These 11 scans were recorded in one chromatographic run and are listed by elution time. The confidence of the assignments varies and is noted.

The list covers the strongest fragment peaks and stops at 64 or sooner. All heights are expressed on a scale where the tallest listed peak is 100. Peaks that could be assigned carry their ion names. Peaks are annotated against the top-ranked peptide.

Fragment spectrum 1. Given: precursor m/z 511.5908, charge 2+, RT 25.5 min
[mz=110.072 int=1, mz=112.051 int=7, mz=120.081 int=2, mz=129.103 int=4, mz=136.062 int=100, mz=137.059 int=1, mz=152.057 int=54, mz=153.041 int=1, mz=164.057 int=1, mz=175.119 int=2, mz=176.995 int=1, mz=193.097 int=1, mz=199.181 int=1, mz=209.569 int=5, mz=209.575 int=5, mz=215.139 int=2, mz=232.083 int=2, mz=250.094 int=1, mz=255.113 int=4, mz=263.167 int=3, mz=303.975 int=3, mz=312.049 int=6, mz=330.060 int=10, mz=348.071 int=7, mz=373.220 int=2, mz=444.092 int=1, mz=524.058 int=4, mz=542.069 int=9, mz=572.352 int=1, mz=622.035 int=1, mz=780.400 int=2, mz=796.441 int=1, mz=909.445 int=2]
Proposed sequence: not identified

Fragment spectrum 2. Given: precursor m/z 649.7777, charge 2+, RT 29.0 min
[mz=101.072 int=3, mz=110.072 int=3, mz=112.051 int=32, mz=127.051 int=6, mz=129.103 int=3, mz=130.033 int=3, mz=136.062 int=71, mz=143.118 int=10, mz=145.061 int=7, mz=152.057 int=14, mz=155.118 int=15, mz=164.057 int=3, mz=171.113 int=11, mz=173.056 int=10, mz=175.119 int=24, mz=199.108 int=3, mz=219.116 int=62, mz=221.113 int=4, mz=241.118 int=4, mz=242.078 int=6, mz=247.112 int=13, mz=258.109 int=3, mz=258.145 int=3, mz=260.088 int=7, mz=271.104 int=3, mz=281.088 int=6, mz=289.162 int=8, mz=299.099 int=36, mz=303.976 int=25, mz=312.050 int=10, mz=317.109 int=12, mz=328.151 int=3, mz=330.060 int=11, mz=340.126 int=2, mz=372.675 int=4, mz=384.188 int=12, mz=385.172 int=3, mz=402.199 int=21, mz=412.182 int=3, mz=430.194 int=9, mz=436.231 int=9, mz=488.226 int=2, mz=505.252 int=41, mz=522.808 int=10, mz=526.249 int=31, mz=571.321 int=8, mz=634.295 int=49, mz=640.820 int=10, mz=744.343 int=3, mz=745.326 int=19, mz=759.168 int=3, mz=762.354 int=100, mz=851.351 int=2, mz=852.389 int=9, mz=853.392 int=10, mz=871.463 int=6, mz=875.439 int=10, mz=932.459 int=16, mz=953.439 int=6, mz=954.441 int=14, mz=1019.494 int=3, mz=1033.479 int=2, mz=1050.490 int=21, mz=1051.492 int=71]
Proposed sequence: unassigned

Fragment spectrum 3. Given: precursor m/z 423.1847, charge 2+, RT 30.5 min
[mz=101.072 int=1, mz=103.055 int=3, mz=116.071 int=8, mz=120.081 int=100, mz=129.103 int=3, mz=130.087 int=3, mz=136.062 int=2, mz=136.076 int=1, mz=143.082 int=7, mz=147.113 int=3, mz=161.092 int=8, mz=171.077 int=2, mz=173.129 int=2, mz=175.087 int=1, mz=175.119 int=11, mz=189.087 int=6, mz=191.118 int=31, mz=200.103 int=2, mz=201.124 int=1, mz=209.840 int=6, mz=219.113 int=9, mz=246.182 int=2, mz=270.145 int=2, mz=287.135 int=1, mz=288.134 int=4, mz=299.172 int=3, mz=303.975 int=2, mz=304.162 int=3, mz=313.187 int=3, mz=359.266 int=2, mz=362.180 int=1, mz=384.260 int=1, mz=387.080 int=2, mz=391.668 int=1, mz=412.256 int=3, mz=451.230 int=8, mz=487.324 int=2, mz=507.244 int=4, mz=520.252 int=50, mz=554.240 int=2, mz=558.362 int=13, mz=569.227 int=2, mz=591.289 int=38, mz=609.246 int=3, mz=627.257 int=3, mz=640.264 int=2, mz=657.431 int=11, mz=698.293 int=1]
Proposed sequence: unidentified

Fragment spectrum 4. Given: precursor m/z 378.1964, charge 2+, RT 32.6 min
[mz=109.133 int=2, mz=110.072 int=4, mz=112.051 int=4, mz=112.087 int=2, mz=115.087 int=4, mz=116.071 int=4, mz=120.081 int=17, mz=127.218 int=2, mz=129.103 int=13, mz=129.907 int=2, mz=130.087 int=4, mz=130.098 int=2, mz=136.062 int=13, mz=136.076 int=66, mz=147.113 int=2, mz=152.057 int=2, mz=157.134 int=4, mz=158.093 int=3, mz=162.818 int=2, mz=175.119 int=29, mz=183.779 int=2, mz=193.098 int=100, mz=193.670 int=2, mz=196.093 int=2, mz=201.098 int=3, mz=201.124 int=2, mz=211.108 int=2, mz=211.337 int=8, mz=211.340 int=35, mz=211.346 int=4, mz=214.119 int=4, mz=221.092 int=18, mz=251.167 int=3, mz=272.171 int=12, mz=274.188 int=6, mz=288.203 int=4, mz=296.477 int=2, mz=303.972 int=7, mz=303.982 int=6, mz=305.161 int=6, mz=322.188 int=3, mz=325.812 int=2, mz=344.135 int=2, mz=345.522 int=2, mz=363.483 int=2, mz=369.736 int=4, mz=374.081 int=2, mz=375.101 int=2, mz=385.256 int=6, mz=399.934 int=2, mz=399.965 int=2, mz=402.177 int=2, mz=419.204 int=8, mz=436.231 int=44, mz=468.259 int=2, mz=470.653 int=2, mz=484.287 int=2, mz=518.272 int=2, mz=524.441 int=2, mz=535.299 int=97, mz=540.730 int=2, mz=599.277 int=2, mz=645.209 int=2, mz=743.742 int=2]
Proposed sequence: unknown

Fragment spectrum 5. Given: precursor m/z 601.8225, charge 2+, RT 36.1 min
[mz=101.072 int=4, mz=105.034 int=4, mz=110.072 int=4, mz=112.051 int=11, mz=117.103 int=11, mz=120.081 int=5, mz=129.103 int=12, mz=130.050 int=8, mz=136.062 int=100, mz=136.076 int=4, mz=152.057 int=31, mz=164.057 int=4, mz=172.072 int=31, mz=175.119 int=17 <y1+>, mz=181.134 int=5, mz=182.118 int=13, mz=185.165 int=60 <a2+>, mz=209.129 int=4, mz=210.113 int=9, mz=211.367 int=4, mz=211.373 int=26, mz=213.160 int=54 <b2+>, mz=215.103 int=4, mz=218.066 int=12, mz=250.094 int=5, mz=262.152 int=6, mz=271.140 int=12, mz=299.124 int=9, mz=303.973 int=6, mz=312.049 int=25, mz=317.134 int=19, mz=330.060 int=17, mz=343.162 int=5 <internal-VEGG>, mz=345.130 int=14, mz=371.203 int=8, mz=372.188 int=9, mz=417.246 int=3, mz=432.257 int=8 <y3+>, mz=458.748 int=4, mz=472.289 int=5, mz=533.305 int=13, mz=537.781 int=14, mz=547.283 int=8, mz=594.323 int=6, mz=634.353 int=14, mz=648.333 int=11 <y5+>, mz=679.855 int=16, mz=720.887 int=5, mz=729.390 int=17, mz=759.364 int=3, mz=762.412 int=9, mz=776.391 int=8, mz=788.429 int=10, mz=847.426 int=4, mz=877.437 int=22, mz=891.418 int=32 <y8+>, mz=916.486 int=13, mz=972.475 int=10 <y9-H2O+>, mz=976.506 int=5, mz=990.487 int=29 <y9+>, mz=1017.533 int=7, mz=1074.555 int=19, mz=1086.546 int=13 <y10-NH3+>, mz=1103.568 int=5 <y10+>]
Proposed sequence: VLVEGGSEEKR, 90%
Calculated monoisotopic mass: 1201.6303 Da
Precursor mass error: +0.2 ppm
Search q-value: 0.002
Protein match: TOG array regulator of axonemal microtubules protein 1 (Togaram1, Q6A070)
Protein positions: 143-153
Residues the ladder does not order: E4-G6, S7-E8, E9-K10

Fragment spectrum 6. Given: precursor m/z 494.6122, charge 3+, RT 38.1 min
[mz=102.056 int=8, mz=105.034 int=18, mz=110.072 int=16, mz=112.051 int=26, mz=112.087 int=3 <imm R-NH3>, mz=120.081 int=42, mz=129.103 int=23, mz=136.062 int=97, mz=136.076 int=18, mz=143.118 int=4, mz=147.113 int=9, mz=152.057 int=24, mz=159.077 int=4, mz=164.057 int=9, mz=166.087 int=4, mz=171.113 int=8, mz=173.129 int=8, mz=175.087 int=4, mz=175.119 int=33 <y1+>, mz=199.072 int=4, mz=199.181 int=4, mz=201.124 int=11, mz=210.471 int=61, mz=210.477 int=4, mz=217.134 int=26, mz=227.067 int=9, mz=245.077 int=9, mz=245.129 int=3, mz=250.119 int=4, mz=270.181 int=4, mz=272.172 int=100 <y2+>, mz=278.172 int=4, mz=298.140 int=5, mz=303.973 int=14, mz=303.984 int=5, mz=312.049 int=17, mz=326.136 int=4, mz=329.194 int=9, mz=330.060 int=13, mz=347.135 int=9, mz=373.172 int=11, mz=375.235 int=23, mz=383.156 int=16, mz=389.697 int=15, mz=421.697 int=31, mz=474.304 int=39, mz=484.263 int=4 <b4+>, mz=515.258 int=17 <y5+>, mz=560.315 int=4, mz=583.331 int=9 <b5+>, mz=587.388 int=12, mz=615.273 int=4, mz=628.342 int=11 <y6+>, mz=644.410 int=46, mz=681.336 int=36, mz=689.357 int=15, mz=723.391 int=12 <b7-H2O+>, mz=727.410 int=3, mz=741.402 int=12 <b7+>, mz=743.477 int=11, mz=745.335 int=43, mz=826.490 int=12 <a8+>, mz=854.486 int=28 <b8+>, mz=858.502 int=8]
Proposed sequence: ARQQVASLIGADPR, 90%
Calculated monoisotopic mass: 1480.8110 Da
Precursor mass error: +2.5 ppm
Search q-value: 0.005
Protein match: Cysteine desulfurase (Nfs1, Q9Z1J3)
Protein positions: 108-121
Residues the ladder does not order: A1-Q4, A6-S7, G10-D12

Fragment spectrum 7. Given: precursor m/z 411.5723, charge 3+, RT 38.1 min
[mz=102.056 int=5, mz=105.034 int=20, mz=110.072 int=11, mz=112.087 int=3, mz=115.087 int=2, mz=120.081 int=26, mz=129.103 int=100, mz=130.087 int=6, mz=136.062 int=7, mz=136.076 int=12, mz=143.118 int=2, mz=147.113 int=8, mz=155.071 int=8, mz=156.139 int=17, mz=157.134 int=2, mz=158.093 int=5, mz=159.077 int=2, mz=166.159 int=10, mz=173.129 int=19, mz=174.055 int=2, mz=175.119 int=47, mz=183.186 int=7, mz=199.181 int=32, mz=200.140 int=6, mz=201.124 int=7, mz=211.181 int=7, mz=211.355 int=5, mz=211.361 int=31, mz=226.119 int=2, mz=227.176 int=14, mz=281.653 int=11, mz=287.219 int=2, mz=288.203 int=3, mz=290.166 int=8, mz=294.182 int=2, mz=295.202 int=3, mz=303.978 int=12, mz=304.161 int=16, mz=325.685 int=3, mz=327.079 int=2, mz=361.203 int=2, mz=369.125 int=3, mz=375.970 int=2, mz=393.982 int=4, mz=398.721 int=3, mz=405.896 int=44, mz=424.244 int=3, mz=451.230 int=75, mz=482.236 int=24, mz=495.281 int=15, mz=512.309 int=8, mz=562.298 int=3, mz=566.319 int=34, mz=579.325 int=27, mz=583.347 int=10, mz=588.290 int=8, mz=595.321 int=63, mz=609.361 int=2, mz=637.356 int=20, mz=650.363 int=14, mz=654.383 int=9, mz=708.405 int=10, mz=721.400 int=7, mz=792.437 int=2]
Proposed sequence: no peptide assigned

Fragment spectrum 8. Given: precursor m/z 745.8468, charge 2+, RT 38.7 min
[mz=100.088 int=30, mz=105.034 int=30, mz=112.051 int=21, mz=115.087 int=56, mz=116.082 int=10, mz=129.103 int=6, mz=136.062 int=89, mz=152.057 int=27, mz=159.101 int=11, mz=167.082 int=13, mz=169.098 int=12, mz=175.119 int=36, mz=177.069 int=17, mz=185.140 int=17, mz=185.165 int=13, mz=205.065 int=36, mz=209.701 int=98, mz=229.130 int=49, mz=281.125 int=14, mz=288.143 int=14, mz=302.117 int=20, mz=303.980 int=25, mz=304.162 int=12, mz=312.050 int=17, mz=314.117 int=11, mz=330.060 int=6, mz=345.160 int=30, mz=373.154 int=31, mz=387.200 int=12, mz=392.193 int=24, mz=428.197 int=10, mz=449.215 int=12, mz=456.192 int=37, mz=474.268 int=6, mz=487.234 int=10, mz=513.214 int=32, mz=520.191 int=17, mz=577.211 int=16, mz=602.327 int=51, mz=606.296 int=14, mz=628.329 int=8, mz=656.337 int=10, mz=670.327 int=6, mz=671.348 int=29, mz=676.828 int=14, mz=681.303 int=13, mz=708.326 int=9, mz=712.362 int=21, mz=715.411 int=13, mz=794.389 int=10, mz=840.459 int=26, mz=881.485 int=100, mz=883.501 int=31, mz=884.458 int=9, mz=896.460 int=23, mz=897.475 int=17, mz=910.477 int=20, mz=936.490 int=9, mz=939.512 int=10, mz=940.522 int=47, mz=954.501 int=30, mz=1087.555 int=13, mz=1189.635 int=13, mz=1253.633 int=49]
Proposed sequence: unassigned

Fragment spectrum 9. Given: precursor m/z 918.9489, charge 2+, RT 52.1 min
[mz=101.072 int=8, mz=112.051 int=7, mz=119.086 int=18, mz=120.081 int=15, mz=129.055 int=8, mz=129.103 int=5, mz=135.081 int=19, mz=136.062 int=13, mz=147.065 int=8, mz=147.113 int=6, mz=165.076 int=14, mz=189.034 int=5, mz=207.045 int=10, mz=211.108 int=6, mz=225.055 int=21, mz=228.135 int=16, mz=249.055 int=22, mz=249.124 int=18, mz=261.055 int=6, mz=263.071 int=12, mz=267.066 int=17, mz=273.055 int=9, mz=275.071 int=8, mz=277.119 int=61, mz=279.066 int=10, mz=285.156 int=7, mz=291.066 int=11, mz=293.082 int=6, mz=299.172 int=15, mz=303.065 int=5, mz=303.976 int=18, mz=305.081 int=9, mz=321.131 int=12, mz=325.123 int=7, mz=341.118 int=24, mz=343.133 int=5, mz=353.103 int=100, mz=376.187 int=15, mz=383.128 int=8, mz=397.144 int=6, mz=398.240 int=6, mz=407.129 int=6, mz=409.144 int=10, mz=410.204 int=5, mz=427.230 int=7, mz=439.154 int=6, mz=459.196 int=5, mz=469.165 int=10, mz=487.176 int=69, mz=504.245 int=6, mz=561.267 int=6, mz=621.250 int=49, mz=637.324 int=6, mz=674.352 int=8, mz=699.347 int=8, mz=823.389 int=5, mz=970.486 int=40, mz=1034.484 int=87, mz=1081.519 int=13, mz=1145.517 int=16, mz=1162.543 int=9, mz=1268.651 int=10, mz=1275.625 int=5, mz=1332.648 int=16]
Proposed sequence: no confident match

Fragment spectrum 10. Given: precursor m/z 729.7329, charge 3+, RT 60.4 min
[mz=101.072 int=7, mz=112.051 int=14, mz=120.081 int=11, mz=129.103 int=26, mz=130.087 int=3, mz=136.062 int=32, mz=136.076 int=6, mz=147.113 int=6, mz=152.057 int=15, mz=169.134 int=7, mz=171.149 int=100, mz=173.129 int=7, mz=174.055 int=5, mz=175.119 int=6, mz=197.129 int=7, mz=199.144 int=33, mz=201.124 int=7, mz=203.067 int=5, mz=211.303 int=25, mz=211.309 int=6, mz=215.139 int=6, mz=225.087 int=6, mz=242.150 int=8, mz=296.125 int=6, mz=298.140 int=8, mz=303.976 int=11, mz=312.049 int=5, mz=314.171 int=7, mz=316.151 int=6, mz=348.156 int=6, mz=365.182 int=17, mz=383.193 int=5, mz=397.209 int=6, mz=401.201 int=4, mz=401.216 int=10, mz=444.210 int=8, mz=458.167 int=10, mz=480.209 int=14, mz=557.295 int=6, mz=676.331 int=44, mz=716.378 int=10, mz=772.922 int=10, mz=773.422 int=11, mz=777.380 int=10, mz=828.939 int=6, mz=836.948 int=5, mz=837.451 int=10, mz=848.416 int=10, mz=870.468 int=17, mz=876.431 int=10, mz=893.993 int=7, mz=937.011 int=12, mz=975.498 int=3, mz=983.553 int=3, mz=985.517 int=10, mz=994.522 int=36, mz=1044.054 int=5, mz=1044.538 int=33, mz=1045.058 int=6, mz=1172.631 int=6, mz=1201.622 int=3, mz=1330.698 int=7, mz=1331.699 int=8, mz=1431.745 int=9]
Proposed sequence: no reliable match

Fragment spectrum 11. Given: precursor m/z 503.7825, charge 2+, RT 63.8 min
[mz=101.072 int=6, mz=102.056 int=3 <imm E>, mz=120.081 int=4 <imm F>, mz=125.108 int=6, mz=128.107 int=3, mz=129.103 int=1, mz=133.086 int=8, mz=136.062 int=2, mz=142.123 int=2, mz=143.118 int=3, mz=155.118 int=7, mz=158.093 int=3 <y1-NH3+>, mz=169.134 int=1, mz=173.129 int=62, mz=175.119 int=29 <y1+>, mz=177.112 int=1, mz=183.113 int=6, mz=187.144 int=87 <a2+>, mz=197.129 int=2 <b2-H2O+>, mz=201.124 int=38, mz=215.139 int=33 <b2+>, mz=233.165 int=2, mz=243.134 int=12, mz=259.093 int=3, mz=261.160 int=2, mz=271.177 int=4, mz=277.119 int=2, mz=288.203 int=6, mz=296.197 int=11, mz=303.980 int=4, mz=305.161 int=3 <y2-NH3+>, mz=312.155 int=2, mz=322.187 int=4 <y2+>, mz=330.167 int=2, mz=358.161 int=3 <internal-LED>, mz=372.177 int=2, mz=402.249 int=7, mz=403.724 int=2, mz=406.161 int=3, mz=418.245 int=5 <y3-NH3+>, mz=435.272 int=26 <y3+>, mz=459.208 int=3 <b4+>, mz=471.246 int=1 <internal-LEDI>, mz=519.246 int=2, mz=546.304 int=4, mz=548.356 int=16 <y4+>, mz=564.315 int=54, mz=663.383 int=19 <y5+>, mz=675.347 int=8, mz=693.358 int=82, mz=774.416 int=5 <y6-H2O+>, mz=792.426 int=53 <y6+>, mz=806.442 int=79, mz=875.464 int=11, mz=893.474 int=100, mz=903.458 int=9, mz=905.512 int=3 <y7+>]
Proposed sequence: TLEDILFR, 99%
Calculated monoisotopic mass: 1005.5495 Da
Precursor mass error: +0.9 ppm
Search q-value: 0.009
Protein match: Fibrinogen gamma chain (Fgg, Q8VCM7)
Protein positions: 67-74
Residues the ladder does not order: none
Likely co-fragmented peptide: LSLEEFIR (2+), giving b2+ at 201.124, y2+ at 288.203, y4+ at 564.315, y5+ at 693.358, y6+ at 806.442, y7+ at 893.474

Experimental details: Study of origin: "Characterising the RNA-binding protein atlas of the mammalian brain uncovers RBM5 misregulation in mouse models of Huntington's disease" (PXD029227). Material from Mus musculus was analysed. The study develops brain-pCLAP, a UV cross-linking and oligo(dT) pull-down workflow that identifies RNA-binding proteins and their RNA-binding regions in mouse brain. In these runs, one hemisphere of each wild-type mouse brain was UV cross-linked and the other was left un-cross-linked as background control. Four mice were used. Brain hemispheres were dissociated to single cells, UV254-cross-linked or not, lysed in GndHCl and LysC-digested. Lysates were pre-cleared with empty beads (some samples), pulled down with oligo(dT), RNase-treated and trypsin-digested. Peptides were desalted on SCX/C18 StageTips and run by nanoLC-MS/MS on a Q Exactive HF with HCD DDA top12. The sample: material: brain hemisphere dissociated cells; genotype: wild type (R6/2 littermate); treatment: UV cross-linked (254 nm); extract: oligo(dT) pull-down of RNA-bound peptides; method: Q Exactive HF, C18 nanoLC, DDA. The peptides result from digestion with trypsin. The spectra were recorded with HCD fragmentation.